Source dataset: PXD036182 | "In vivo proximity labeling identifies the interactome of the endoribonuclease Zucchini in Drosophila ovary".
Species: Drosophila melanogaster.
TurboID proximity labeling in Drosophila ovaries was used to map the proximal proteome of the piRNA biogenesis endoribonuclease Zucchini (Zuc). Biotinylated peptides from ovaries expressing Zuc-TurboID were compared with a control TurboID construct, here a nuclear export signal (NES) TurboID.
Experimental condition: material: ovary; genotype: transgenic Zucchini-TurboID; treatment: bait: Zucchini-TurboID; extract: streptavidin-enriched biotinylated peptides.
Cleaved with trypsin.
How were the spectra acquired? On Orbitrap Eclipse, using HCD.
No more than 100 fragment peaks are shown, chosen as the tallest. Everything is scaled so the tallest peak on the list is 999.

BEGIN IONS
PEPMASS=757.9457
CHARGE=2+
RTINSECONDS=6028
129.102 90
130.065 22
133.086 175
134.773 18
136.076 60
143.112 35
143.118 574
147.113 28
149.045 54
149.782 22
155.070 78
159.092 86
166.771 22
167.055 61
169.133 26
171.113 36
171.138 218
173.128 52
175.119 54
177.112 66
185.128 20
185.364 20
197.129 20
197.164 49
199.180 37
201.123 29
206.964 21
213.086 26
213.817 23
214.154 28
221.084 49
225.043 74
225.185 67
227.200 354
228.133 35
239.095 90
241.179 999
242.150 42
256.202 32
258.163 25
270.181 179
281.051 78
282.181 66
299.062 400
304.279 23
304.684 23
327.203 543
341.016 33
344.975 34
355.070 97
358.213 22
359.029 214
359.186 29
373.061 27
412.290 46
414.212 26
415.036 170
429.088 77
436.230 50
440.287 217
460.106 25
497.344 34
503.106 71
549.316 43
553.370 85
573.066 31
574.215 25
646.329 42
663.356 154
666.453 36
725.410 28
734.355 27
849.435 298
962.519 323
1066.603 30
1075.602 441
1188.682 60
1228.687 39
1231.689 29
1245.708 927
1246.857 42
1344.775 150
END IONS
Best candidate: (cam)-IVGILLWNLFNR
How sure: 85%
Alternatives: something unlisted (confidence 15%)
Mods: carbamidomethylation on the N-terminus
Formula: C73H115N19O16
Calculated monoisotopic mass: 1513.8769 Da
Precursor mass error: -0.0 ppm
Intensity explained: 49%
Bond coverage: 10 of 11
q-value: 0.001
Ions assigned: 175.119 y1; 436.230 y3; 549.316 y4; 663.356 y5; 849.435 y6; 962.519 y7; 1075.602 y8; 1188.682 y9; 1245.708 y10; 1344.775 y11; 171.113 b1; 270.181 b2; 327.203 b3; 440.287 b4; 553.370 b5; 666.453 b6; 646.329 y5-NH3; 1228.687 y10-NH3; 143.118 a1; 412.290 a4; 228.133 int NL; 414.212 int LWN; 159.092 imm(W)